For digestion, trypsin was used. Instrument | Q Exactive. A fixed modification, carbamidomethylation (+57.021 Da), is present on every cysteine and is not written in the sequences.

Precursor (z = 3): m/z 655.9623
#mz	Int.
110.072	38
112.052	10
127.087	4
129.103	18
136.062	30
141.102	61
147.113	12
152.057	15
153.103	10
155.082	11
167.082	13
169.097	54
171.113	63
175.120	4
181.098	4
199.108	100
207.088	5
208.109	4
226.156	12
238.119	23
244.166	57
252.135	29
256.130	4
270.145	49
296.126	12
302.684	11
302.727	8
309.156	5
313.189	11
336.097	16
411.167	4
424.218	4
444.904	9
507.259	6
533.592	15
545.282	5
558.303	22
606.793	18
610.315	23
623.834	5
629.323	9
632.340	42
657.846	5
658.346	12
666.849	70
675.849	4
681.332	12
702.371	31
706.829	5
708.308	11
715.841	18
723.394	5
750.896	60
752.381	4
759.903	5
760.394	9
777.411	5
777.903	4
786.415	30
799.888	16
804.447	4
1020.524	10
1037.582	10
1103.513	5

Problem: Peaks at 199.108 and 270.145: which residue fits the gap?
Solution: The gap is 71.037, which matches alanine (A), residue mass 71.037.

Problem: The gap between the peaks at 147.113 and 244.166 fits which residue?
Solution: The step is 97.053; proline (P) has residue mass 97.053 and matches it.

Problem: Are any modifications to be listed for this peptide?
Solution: Yes, the peptide bears phosphorylation on S6 and phosphorylation on S16.

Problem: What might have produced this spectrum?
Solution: TPAPAS(+79.97)PEASRIPAES(+79.97)PK (prob. 99%)

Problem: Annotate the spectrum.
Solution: y1 (147.113); y2 (244.166); y3 (411.167); y12^2 (681.332); b2 (199.108); b3 (270.145); y1-H2O (129.103); y2-H2O (226.156); y3-H3PO4 (313.189); y6-H3PO4 (610.315); y10-H3PO4 (1037.582); y12-H3PO4^2 (632.340); y13-H3PO4^2 (715.841); y15-H3PO4^2 (799.888); b2-H2O (181.098); b3-H2O (252.135); b6-H3PO4 (507.259); a2 (171.113); int. PA-CO (141.102); int. PA (169.097); int. PAS(+79.97) (336.097)

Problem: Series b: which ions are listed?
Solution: b2 and b3.